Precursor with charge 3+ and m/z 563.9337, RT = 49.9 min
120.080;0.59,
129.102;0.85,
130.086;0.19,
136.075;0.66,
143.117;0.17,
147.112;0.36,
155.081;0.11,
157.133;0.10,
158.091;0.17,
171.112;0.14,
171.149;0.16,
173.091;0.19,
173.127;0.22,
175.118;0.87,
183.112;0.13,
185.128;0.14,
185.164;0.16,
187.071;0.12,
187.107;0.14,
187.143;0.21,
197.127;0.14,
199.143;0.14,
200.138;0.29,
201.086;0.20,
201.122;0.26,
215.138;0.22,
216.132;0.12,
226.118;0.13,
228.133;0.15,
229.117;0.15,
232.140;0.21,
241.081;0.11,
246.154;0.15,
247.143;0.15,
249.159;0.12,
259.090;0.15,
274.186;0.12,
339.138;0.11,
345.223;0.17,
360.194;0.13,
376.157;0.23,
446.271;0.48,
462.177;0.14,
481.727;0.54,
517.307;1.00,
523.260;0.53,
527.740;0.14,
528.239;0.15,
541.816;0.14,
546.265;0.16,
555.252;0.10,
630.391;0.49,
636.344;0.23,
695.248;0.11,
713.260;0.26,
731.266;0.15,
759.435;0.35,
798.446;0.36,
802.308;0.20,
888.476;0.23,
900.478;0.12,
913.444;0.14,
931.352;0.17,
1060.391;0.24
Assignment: M[+15.9949]HGGSGSTAEEIATAVR, very strong, 99%
Matched intensity: 31%
Backbone bonds with an ion: 8 of 16
Identified fragments: y_1-17 (158.091); y_1 (175.118); y_2 (274.186); int HGGS (339.138); y_3 (345.223); y_4 (446.271); y_5 (517.307); y_6 (630.391); b_8-18 (713.260); y_7 (759.435); b_9 (802.308); y_8 (888.476); b_10 (931.352); b_11 (1060.391)

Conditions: The protease used was trypsin. The peptide ions were fragmented by HCD; the mass spectrometer was Q Exactive Plus.